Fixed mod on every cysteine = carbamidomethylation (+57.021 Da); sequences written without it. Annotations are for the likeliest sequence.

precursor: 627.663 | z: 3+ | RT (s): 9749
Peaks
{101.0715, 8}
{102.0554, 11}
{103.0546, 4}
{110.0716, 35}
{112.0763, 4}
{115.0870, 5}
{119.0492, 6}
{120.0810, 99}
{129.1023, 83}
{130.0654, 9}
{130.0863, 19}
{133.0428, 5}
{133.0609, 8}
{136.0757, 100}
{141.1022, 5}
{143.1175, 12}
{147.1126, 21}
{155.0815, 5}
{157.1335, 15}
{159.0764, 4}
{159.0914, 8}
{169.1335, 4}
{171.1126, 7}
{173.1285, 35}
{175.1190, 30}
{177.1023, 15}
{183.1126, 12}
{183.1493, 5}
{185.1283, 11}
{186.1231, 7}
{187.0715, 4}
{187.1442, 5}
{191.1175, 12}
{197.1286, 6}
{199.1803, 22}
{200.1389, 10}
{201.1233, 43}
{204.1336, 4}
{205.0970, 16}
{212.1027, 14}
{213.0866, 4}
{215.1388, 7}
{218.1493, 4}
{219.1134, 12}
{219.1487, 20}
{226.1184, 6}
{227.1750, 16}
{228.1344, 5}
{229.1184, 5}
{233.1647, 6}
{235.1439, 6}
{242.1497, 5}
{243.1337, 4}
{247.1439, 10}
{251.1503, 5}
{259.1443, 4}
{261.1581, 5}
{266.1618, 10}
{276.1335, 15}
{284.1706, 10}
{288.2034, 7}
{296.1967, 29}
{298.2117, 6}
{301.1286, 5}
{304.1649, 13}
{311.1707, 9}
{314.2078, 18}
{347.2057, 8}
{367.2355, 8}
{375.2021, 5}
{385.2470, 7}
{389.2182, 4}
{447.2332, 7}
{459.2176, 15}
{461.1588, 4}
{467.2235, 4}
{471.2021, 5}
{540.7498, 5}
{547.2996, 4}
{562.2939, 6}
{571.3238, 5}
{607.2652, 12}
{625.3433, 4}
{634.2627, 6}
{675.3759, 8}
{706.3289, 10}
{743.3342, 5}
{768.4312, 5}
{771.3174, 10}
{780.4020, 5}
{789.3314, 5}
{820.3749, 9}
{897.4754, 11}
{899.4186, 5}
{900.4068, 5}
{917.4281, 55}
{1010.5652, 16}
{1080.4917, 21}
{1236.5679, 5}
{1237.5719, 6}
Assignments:
147.1126 → y1 +K
284.1706 → y2 +H
447.2332 → y3 +Y
607.2652 → y4 +C
706.3289 → y5 +V
820.3749 → y6 +N
917.4281 → y7 +P
459.2176 → y7^2+
1080.4917 → y8 +Y
540.7498 → y8^2+
201.1233 → b2 +IS
314.2078 → b3 +L
129.1023 → y1-18
130.0863 → y1-17
266.1618 → y2-18
900.4068 → y7-17
183.1126 → b2-18
296.1967 → b3-18
173.1285 → a2
157.1335 → internal-LA-28
177.1023 → internal-FG-28
185.1283 → internal-LA
191.1175 → internal-AF-28
199.1803 → internal-LL-28
205.0970 → internal-FG
212.1027 → internal-PN
219.1134 → internal-AF
227.1750 → internal-LL
276.1335 → internal-AFG
298.2117 → internal-LLA
301.1286 → internal-YH
304.1649 → internal-FGV
311.1707 → internal-PNV
375.2021 → internal-AFGV
385.2470 → internal-SLLA
389.2182 → internal-LAFG
461.1588 → internal-CYH
471.2021 → internal-PNVC
634.2627 → internal-PNVCY
771.3174 → internal-PNVCYH
110.0716 → Imm-H
120.0810 → Imm-F
133.0428 → Imm-C(cam)
136.0757 → Imm-Y
Candidate peptides:
- ISLLAFGVYPNVCYHK (confidence 99%)
Formula: C89H133N21O22S; Intensity explained: 69%; Residues whose order the peaks leave open: I1-S2, L4-V8

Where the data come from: The specimen is from Homo sapiens. Sample conditions: material: peripheral blood mononuclear cells; treatment: inflammatory stimulation plus dexamethasone; extract: nuclear proteins; method: Q Exactive LC-MS/MS. Fragment ions were generated by HCD.